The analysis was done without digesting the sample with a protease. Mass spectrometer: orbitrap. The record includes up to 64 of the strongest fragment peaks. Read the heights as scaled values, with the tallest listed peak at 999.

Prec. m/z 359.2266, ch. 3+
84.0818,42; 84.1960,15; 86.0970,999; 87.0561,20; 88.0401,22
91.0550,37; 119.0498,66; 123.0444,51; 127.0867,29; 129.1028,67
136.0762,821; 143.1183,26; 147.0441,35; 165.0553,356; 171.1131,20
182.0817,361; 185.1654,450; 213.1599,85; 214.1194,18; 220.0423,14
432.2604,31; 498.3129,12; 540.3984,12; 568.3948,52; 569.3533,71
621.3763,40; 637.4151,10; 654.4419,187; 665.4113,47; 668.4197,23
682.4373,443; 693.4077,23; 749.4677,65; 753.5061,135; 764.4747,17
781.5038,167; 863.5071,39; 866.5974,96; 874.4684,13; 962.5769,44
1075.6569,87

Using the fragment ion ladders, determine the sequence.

The precursor has m/z 359.2266 and charge 3+, which gives a neutral mass of 1074.658 Da.

With water plus a proton (19.018) as the starting point, the y ladder from the C-terminus reads:
y1 182.0817: +163.0639 = Y
y ion 621.3763: +439.2946 = residues not identified by this step
y ion 749.4677: +128.0914 = K
y ion 863.5071: +114.0394 = N
y ion 962.5769: +99.0698 = V
Intact peptide (MH+) less the final y ion: 113.09 = L/I

b-ion series, N-terminus onward, starting at 1.007 (a proton):
b2 213.1599: +212.1526 = a gap, perhaps L/I + V
b ion 781.5038: +568.3439 = residues not identified by this step
MH+ - H2O - last b ion: 276.15 = a gap, perhaps L/I + Y

Joining the ladders at b 781.5038 and y 621.3763: 326.21 = residues not identified by this step
Joining the ladders at b 781.5038 and y 182.0817: 113.09 = L/I

What the steps support is LVNK(326.21 Da)LY; they leave the rest open. I and L are not distinguished.

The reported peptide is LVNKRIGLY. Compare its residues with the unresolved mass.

RIG accounts for the 326.21 gap (calc. 326.207).
Peptide mass: 1074.655 Da (calculated).

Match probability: 99%
Matched peaks: [(84.08, "Imm-K-NH3"), (86.10, "Imm-L/I"), (87.06, "Imm-N"), (136.08, "Imm-Y"), (143.12, "int IG-CO"), (171.11, "int IG"), (182.08, "y1"), (185.17, "a2"), (213.16, "b2"), (214.12, "int VN"), (432.26, "y7 2+"), (498.31, "int VNKR"), (621.38, "y5"), (749.47, "y6"), (753.51, "a7"), (764.47, "b7-NH3"), (781.50, "b7"), (863.51, "y7"), (962.58, "y8"), (1075.66, "precursor")]